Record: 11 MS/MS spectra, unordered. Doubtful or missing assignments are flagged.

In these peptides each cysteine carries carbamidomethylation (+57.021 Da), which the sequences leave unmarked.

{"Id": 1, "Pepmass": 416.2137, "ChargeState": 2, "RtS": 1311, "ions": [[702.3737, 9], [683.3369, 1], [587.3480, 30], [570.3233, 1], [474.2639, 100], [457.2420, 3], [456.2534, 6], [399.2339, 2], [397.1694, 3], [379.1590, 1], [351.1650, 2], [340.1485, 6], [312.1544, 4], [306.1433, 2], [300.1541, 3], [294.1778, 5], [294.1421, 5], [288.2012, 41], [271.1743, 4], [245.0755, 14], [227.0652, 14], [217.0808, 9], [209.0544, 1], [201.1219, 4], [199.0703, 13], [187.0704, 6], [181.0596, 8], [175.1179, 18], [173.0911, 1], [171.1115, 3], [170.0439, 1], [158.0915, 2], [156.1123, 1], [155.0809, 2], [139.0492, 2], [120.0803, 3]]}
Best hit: EDLGEIR, probability 0.85
Elemental formula: C34H58N10O14; Monoisotopic mass: 830.4134 Da; Mass error: -0.7 ppm; Bond coverage: 5 of 6
Fragment annotation: 175.1179 (y1+) | 288.2012 (y2+) | 474.2639 (y4+) | 587.3480 (y5+) | 294.1778 (y5++) | 702.3737 (y6+) | 245.0755 (b2+) | 158.0915 (y1-NH3+) | 271.1743 (y2-NH3+) | 399.2339 (y3-H2O+) | 456.2534 (y4-H2O+) | 457.2420 (y4-NH3+) | 570.3233 (y5-NH3+) | 227.0652 (b2-H2O+) | 340.1485 (b3-H2O+) | 397.1694 (b4-H2O+) | 217.0808 (a2+) | 171.1115 (int(LG)) | 187.0704 (int(GE)) | 300.1541 (int(LGE))

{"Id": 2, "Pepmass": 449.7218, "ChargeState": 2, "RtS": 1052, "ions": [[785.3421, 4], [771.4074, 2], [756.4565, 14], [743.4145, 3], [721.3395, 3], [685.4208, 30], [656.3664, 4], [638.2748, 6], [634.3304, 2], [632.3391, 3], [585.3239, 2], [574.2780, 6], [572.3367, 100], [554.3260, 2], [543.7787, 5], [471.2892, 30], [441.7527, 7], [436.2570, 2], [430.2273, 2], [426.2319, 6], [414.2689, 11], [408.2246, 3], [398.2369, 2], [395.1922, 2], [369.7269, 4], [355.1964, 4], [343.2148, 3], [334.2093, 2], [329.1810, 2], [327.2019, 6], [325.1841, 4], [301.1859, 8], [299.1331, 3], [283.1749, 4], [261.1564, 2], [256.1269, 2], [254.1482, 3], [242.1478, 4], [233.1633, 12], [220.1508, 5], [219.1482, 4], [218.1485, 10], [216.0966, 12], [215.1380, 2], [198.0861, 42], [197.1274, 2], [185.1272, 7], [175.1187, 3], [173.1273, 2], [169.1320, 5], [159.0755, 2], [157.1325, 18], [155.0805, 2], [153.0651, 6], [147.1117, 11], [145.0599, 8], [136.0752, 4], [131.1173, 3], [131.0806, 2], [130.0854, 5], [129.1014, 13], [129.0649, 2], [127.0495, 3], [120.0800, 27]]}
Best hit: LFNETM[Oxidation]K, probability 0.55
Fragment annotation: 147.1117 (y1+) | 395.1922 (y3+) | 638.2748 (y5+) | 785.3421 (y6+) | 261.1564 (b2+) | 129.1014 (y1-H2O+) | 130.0854 (y1-NH3+) | 574.2780 (y5-CH4SO+) | 721.3395 (y6-CH4SO+) | 233.1633 (a2+) | 120.0800 (F immonium)

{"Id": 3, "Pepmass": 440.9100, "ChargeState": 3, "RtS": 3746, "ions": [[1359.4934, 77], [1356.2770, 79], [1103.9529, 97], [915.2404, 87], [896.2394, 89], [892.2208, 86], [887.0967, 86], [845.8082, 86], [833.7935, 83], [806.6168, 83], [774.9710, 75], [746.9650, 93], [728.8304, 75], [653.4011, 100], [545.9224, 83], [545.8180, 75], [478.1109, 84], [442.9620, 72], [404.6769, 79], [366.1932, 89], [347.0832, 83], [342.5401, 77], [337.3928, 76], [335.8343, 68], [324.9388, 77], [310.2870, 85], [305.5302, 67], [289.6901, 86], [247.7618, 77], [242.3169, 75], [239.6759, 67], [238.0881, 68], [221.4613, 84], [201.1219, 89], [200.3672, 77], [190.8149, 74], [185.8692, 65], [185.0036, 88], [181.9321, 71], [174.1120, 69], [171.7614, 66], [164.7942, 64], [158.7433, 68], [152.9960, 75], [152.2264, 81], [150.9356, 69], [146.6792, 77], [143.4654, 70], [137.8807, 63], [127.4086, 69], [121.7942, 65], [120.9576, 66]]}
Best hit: no peptide assigned

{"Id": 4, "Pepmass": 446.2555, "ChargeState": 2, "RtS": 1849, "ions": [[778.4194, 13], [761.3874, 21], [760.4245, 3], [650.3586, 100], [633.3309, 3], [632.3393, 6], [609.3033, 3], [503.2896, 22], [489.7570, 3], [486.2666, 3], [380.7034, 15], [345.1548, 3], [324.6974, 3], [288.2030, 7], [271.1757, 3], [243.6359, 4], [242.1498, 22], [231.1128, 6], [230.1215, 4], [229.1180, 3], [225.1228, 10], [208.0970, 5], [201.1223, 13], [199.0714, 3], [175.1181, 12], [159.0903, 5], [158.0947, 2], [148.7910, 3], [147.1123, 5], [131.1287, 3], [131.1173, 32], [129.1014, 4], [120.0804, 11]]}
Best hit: LQFSQIR, probability 0.90
Elemental formula: C40H66N12O11; Monoisotopic mass: 890.4974 Da; Mass error: -1.1 ppm; Bond coverage: 5 of 6
Fragment annotation: 175.1181 (y1+) | 288.2030 (y2+) | 503.2896 (y4+) | 650.3586 (y5+) | 778.4194 (y6+) | 242.1498 (b2+) | 158.0947 (y1-NH3+) | 271.1757 (y2-NH3+) | 486.2666 (y4-NH3+) | 243.6359 (y4-NH3++) | 632.3393 (y5-H2O+) | 633.3309 (y5-NH3+) | 761.3874 (y6-NH3+) | 380.7034 (y6-H2O++) | 225.1228 (b2-NH3+) | 120.0804 (F immonium)

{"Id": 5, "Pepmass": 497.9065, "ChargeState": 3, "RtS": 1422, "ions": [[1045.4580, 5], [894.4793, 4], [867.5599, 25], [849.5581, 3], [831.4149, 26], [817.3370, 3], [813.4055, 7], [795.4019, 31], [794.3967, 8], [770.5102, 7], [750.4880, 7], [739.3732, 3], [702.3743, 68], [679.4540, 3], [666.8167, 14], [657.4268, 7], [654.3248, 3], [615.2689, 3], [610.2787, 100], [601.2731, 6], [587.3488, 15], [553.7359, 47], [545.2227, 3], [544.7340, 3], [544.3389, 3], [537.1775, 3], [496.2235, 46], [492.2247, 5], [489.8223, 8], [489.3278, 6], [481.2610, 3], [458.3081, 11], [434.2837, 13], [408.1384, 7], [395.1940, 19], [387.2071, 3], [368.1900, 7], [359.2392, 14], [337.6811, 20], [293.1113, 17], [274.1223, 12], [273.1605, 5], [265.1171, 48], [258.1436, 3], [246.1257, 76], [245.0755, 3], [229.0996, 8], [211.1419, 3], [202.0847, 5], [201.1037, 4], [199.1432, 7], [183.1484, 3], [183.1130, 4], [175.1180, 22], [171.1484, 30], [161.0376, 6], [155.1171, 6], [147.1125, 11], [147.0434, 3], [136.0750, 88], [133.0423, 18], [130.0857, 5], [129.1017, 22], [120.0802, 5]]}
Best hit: unassigned

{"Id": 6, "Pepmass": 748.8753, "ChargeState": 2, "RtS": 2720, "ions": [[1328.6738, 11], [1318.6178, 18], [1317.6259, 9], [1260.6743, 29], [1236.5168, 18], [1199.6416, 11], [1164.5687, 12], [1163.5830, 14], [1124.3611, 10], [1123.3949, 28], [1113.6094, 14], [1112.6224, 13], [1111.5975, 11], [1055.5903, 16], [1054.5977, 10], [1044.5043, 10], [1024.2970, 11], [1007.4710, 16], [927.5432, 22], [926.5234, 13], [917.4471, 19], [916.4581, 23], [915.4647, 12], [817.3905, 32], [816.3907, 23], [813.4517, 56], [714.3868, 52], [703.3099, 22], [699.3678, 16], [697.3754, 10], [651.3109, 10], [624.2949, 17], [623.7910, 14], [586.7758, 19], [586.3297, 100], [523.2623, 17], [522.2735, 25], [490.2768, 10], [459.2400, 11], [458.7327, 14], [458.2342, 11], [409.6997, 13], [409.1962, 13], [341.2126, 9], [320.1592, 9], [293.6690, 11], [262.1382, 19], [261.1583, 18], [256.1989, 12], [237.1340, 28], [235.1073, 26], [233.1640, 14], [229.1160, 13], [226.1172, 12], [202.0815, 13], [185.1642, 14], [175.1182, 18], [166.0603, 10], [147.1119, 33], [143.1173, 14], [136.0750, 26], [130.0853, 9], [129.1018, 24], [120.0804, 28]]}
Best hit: YAVGVEQVEPMFK, probability 0.90
Elemental formula: C69H105N15O20S; Monoisotopic mass: 1495.7381 Da; Mass error: -1.4 ppm; Bond coverage: 6 of 12
Fragment annotation: 147.1119 (y1+) | 522.2735 (y4+) | 651.3109 (y5+) | 1007.4710 (y8+) | 1163.5830 (y10+) | 235.1073 (b2+) | 129.1018 (y1-H2O+) | 130.0853 (y1-NH3+) | 120.0804 (F immonium) | 136.0750 (Y immonium)

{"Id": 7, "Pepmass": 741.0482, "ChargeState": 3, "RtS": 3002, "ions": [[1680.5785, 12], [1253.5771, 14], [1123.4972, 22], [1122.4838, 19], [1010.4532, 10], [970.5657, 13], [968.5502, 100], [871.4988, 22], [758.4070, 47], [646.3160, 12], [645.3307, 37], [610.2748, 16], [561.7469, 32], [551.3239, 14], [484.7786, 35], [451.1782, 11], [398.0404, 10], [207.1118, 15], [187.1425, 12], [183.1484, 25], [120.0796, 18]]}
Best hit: LCDPHVDTTTLPLLENNLR, probability 0.60
Fragment annotation: 645.3307 (y5+) | 758.4070 (y6+) | 871.4988 (y7+) | 968.5502 (y8+) | 484.7786 (y8++) | 1253.5771 (b11+) | 1122.4838 (b10-H2O+) | 561.7469 (b10-H2O++)

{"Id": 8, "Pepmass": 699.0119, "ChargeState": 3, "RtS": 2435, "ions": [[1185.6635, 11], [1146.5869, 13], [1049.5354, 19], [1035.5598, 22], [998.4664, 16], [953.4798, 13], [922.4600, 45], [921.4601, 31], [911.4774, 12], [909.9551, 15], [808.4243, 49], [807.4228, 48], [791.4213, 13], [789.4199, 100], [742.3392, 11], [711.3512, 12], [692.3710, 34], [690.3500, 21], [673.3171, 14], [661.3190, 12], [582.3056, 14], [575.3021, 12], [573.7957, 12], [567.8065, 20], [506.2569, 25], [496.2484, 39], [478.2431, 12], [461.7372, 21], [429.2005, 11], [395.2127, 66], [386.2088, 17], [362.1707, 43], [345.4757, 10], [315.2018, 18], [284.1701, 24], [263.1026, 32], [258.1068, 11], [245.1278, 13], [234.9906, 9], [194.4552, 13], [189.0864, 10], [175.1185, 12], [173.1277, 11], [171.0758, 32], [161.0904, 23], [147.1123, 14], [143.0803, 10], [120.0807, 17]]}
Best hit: no peptide assigned

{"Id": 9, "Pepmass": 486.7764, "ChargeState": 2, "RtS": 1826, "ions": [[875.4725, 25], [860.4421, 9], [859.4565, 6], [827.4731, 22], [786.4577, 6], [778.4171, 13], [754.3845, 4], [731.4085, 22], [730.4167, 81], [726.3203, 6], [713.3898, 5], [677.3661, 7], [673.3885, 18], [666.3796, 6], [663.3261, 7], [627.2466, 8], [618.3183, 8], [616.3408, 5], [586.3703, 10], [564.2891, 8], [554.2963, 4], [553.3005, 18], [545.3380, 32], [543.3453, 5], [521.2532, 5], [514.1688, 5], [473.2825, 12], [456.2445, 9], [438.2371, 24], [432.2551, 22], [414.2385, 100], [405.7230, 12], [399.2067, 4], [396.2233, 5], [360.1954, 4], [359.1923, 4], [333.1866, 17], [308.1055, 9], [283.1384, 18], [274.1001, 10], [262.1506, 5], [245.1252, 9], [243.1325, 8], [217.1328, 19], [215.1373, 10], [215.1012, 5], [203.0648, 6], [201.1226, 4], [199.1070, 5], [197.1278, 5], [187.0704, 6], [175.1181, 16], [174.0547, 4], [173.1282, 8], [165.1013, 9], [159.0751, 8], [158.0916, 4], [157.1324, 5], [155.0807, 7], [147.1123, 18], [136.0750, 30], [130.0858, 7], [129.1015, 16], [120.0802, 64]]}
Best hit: SDALILANR, probability 0.85
Elemental formula: C41H73N13O14; Monoisotopic mass: 971.5400 Da; Mass error: -1.8 ppm; Bond coverage: 6 of 8
Fragment annotation: 175.1181 (y1+) | 360.1954 (y3+) | 473.2825 (y4+) | 586.3703 (y5+) | 203.0648 (b2+) | 274.1001 (b3+) | 158.0916 (y1-NH3+) | 666.3796 (b7-H2O+)
Apparently also in the isolation window: LENALKER, charge 2, m/z 486.78; its peaks: 243.1325 (b2+) | 432.2551 (y3+) | 545.3380 (y4+) | 730.4167 (y6+) | 859.4565 (y7+)

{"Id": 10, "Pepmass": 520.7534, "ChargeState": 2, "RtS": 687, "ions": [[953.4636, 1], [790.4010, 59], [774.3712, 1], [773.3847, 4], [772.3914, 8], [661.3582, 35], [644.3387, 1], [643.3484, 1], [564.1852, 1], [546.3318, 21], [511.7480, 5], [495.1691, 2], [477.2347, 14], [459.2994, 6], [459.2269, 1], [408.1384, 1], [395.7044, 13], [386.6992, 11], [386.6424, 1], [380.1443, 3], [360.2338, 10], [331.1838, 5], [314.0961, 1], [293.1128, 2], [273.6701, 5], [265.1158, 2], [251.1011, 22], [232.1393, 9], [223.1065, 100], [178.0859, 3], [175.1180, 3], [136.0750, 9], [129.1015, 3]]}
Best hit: SYEFLPER, probability 0.55
Fragment annotation: 175.1180 (y1+) | 661.3582 (y5+) | 331.1838 (y5++) | 790.4010 (y6+) | 395.7044 (y6++) | 953.4636 (y7+) | 477.2347 (y7++) | 251.1011 (b2+) | 380.1443 (b3+) | 643.3484 (y5-H2O+) | 644.3387 (y5-NH3+) | 772.3914 (y6-H2O+) | 386.6992 (y6-H2O++) | 223.1065 (a2+) | 511.7480 (precursor-H2O++) | 265.1158 (int(YE-CO)) | 293.1128 (int(YE)) | 136.0750 (Y immonium)

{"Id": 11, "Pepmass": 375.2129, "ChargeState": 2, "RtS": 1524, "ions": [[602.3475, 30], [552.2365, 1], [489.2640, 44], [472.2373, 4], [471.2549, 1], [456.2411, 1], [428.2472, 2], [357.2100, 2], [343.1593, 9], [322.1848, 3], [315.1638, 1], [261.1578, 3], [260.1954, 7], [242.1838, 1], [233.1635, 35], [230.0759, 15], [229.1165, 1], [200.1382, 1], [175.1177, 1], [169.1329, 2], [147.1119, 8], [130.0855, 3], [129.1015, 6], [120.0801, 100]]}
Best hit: no confident match

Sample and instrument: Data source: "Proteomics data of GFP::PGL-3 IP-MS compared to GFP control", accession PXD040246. The sample under study is from Caenorhabditis elegans. Sample details: material: embryos; treatment: heat stress (26 °C); extract: GFP-Trap immunoprecipitation. enzyme=trypsin. Instrument: Orbitrap Exploris 480, HCD.